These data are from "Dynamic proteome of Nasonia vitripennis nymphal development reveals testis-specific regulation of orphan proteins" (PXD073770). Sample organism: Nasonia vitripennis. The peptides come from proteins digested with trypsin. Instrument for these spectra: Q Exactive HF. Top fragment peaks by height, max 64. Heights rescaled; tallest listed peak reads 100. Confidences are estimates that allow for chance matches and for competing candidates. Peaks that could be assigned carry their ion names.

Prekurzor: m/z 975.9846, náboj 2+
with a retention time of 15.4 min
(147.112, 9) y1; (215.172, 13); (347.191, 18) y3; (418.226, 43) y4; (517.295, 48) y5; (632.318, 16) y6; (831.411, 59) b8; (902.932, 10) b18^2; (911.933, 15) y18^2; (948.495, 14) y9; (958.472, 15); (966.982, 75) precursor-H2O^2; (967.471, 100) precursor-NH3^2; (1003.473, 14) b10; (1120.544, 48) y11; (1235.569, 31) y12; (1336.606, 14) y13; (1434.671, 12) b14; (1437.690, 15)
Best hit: KLNGTTTN[Deamidated]GDSTKDVAAEK
Chance of being right: 0.99
Monoisotopic mass: 1949.9542 Da | Matched intensity: 92% | Bonds covered: 10 of 18 | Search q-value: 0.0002 | Protein match: Enolase-phosphatase E1 (A0A7M7Q3N3) | Measured neutral mass: 1949.955 Da | Stretches of unproven order: L2-T6, G9-D10, S11-K13, A17-E18